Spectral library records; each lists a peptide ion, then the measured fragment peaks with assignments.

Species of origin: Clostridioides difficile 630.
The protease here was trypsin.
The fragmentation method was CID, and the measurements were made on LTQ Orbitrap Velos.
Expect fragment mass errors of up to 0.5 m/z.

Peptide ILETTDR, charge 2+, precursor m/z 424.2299
147.2 <0.027>
179.1 <0.023>
189.1 <0.022>
199.2 <0.248> <a2>
217.0 <0.061>
227.1 <0.284> <b2>
324.1 <0.020>
331.1 <0.033>
338.3 <0.025> <b3-H2O>
356.2 <0.074> <b3>
359.0 <0.018>
369.4 <0.021>
370.3 <0.018>
391.3 <0.049> <y3>
402.3 <0.041>
405.1 <0.038>
406.1 <0.084>
411.6 <0.025>
412.4 <0.022>
414.5 <0.161>
415.3 <0.346> <p-H2O(2+)>
416.3 <0.143>
417.3 <0.072>
418.0 <0.020>
430.3 <0.017>
457.3 <0.020> <b4>
492.3 <0.175> <y4>
515.4 <0.026>
516.4 <0.017>
519.6 <0.017>
520.4 <0.051>
531.2 <0.030>
577.6 <0.105>
578.4 <0.109>
579.3 <0.018>
603.3 <0.100> <y5-H2O>
621.3 <1.000> <y5>
629.4 <0.121>
630.4 <0.078>
734.4 <0.091> <y6>
Estimated confidence: 99%